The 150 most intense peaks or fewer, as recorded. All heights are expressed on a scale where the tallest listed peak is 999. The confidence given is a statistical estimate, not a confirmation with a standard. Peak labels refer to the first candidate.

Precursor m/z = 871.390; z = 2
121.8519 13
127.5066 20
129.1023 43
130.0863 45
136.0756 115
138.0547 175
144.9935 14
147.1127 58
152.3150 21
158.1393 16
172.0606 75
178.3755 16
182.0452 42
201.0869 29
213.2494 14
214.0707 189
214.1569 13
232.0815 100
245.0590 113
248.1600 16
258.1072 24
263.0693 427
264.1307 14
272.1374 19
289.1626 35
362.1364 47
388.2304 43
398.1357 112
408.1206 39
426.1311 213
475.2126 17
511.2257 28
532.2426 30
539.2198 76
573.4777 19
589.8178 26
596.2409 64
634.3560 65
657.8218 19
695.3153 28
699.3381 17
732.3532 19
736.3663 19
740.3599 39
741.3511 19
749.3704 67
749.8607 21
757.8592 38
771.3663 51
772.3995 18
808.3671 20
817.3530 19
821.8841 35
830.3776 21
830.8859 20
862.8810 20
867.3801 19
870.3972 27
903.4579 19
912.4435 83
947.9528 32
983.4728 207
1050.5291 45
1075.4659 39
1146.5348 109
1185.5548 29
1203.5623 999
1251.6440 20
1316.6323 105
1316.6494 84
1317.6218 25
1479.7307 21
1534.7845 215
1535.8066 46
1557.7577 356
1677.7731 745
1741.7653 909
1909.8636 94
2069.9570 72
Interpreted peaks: 147.1127 [y1 +K]; 248.1600 [y2 +T]; 634.3560 [y5 +RET]; 749.3704 [y6 +D]; 912.4435 [y7 +Y]; 983.4728 [y8 +A]; 1146.5348 [y9 +Y]; 1203.5623 [y10 +G]; 1316.6494 [y11 +I]; 1479.7307 [y12 +Y]; 740.3599 [y12 2+]; 263.0693 [b2 +[+27.9949]-SM[+15.9949]]; 426.1311 [b3 +Y]; 539.2198 [b4 +I]; 596.2409 [b5 +G]; 129.1023 [y1-H2O]; 130.0863 [y1-NH3]; 732.3532 [y6-NH3]; 1185.5548 [y10-H2O]; 245.0590 [b2-H2O]; 362.1364 [b3-CH4SO]; 408.1206 [b3-H2O]; 532.2426 [b5-CH4SO]; 398.1357 [a3]; 511.2257 [a4]; 862.8810 [p-NH3 2+]; 1741.7653 [p]; 272.1374 [int DR]; 136.0756 [immonium Y]
Possible identities:
1. [+27.9949]-SM[+15.9949]YIGYAYDRETTK: 0.70
2. S[+27.9949]M[+15.9949]YIGYAYDRETTK: 0.20
Species: Flavobacterium johnsoniae

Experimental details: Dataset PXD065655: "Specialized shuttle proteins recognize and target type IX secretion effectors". Sample from Flavobacterium johnsoniae. Experimental condition: strain: CJ1827 (streptomycin-resistant derivative of ATCC 17061); material: cell lysate; medium: Casitone Yeast Extract (CYE); extract: anti-GFP co-immunoprecipitation after DSSO cross-linking. Proteins were cut into peptides with trypsin. Analysis was carried out on Q Exactive Plus. Note that fragments of known charge are reported as if singly charged.